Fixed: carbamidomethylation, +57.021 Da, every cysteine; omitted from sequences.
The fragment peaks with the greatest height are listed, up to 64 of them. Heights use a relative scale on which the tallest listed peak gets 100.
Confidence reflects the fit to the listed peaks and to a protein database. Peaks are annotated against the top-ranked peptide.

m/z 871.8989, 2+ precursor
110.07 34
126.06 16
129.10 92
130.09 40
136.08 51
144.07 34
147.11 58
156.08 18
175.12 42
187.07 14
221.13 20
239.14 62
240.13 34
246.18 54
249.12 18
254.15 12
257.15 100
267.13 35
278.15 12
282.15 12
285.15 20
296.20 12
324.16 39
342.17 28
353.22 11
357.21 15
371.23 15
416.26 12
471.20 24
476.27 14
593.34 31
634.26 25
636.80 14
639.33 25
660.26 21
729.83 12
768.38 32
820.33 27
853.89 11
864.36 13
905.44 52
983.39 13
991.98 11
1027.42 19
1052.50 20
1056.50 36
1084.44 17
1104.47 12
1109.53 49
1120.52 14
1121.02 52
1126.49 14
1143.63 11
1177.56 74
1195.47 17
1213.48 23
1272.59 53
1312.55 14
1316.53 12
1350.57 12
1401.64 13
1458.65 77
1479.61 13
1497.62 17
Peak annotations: 147.11 -> y1; 246.18 -> y2; 476.27 -> y4; 639.33 -> y5; 768.38 -> y6; 905.44 -> y7; 1052.50 -> y8; 1109.53 -> y9; 1272.59 -> y10; 636.80 -> y10++; 1401.64 -> y11; 1458.65 -> y12; 729.83 -> y12++; 285.15 -> b2; 342.17 -> b3; 1104.47 -> b9; 1497.62 -> b12; 129.10 -> y1-H2O; 130.09 -> y1-NH3; 357.21 -> y3-H2O; 267.13 -> b2-H2O; 324.16 -> b3-H2O; 1350.57 -> b11-H2O; 1479.61 -> b12-H2O; 144.07 -> a1; 257.15 -> a2; 187.07 -> int. GE; 471.20 -> int. GFHE; 110.07 -> immonium H; 136.08 -> immonium Y
Possible sequences:
1) (ac)-ELGEYGFHEYTEVK (firm)
Mods: acetylation on the N-terminus
Bonds covered: 11 of 13
Stretches of unproven order: E1-L2, T11-E12

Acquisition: The sample was prepared from Homo sapiens. The sample: clinical group: histologically normal; time: adult; material: testis; extract: SDS-PAGE gel protein fractionation; method: gel fractionation, LTQ Orbitrap Elite; fraction: 13. The proteins were cleaved with trypsin. Fragmentation = HCD.